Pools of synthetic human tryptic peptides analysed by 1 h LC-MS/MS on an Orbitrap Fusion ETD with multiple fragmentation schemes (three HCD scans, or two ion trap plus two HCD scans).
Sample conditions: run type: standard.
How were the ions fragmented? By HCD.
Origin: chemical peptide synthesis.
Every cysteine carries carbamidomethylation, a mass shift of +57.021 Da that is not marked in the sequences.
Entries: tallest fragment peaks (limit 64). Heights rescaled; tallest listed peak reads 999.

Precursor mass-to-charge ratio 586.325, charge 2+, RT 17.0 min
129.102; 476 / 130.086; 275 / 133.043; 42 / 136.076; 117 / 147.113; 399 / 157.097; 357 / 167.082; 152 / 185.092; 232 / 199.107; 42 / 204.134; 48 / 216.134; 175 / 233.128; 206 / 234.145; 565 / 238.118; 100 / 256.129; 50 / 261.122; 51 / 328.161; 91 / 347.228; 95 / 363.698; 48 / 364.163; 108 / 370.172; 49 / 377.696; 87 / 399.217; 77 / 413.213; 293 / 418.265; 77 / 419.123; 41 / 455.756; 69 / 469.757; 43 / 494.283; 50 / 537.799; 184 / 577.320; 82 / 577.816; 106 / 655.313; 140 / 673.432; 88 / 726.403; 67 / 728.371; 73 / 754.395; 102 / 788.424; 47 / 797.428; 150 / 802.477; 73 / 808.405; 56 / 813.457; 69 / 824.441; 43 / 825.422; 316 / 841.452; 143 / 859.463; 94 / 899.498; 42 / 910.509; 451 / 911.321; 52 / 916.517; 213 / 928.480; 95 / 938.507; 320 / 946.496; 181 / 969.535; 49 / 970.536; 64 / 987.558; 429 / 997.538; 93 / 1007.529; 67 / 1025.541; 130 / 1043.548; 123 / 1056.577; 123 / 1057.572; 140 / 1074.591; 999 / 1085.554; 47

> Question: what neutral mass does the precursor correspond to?
The calculation (m/z − 1.00728) × 2 returns 1170.635 Da.

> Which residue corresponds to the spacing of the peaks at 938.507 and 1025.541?
The gap equals 87.034 and corresponds to serine (S), which has a residue mass of 87.032.

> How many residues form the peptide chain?
The peptide is 11 residues long.

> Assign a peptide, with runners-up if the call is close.
PSANERVALSK (almost certain)

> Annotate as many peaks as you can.
129.102 -> y1-H2O, 130.086 -> y1-NH3, 147.113 -> y1, 157.097 -> a2, 167.082 -> b2-H2O, 185.092 -> b2, 216.134 -> y2-H2O, 234.145 -> y2, 238.118 -> b3-H2O, 256.129 -> b3, 328.161 -> b6(2+), 347.228 -> y3, 370.172 -> b4, 377.696 -> b7(2+), 413.213 -> b8(2+), 418.265 -> y4, 469.757 -> b9(2+), 494.283 -> y9(2+), 537.799 -> y10(2+), 577.320 -> parent-H2O(2+), 577.816 -> parent-NH3(2+), 655.313 -> b6, 673.432 -> y6, 797.428 -> a8, 802.477 -> y7, 825.422 -> b8, 899.498 -> y8-NH3, 910.509 -> a9, 916.517 -> y8, 938.507 -> b9, 970.536 -> y9-NH3, 987.558 -> y9, 997.538 -> a10, 1007.529 -> b10-H2O, 1025.541 -> b10, 1056.577 -> y10-H2O, 1057.572 -> y10-NH3, 1074.591 -> y10

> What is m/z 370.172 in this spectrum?
m/z 370.172: b4, the first 4 residues (PSAN), charge 1+.

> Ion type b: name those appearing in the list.
b2, b3, b4, b6, b7, b8, b9 and b10.

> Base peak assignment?
Ion: y10. m/z: 1074.591. Corresponds to the last 10 residues (SANERVALSK), charge 1+.